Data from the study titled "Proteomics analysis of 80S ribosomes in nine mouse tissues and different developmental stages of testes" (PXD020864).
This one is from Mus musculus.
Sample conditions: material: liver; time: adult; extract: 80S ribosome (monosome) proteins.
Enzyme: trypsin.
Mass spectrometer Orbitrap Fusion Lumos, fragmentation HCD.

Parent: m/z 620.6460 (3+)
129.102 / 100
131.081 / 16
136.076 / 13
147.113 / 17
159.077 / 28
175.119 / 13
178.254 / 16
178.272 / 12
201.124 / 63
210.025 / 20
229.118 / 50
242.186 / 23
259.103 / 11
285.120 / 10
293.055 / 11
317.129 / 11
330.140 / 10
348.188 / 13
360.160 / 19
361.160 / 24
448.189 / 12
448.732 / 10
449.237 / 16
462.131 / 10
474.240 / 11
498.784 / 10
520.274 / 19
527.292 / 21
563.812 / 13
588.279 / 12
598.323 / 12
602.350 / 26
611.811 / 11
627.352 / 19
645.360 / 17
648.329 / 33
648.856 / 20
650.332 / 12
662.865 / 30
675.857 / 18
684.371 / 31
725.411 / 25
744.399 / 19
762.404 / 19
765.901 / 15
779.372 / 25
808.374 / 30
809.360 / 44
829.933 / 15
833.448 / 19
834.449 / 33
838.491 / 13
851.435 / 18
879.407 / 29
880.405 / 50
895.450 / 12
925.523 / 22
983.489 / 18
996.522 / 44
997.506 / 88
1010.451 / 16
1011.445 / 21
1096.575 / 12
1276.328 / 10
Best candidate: ASGNYATVISHNPETK[Carbamyl]K
Estimated confidence: good, 85%
Modifications: carbamylation on K16; Chemical formula: C79H126N24O28; Theoretical neutral mass: 1858.9173 Da; Precursor error: -0.6 ppm; Bonds covered: 10 of 16; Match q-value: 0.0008; Neutral mass: 1858.916 Da; Residues whose order the peaks leave open: A1-S2, G3-N4, H11-N12, P13-K16
Peak labels: y1-H2O = 129.102 | a2 = 131.081 | Y immonium = 136.076 | y1 = 147.113 | b2 = 159.077 | b4 = 330.140 | y7(2+) = 448.732 | y10(2+) = 598.323 | y5-H2O = 627.352 | y5 = 645.360 | y11(2+) = 648.856 | y12-NH3(2+) = 675.857 | y12(2+) = 684.371 | y13(2+) = 765.901 | y15(2+) = 851.435 | y8 = 983.489 | y9 = 1096.575